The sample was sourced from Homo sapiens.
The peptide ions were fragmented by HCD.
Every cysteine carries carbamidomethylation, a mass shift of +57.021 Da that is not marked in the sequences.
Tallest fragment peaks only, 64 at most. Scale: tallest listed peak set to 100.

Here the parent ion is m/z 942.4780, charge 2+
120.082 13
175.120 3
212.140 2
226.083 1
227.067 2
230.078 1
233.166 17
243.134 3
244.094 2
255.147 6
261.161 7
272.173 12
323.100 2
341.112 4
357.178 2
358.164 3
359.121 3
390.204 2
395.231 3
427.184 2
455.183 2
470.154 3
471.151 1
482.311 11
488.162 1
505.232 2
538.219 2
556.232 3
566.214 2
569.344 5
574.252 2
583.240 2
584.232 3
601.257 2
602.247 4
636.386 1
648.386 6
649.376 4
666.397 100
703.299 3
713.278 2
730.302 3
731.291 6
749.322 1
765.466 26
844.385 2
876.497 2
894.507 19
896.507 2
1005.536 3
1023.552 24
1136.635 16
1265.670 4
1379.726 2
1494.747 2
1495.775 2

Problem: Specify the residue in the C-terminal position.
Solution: R (arginine).

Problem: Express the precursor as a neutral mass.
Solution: 1882.941 Da, found by subtracting 1.00728 from the m/z and multiplying the difference by 2.

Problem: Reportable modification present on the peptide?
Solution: The answer is no.

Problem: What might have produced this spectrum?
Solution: FLEDNELEEVPSPLPR
Probability: 99%

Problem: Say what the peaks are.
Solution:
- 175.12: y1
- 272.17: y2
- 482.31: y4
- 569.34: y5
- 666.40: y6
- 765.47: y7
- 894.51: y8
- 1023.55: y9
- 1136.64: y10
- 1265.67: y11
- 1379.73: y12
- 1494.75: y13
- 261.16: b2
- 390.20: b3
- 505.23: b4
- 255.15: y2-NH3
- 648.39: y6-H2O
- 649.38: y6-NH3
- 876.50: y8-H2O
- 1005.54: y9-H2O
- 602.25: b5-NH3
- 730.30: b6-H2O
- 731.29: b6-NH3
- 844.39: b7-NH3
- 233.17: a2
- 226.08: internal-NE-H2O
- 230.08: internal-DN
- 243.13: internal-LE
- 244.09: internal-NE
- 341.11: internal-EDN-H2O
- 357.18: internal-NEL
- 358.16: internal-LED
- 359.12: internal-EDN
- 395.23: internal-PSPL
- 488.16: internal-EDNE
- 120.08: imm. F

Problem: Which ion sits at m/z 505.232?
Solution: The signal at m/z 505.232 is annotated b4: the first 4 residues (FLED), charge 1+.

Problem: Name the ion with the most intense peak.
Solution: m/z 666.397 is y6: the last 6 residues (PSPLPR), charge 1+.

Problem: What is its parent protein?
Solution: Keratocan (KERA, O60938), residues 127 to 142.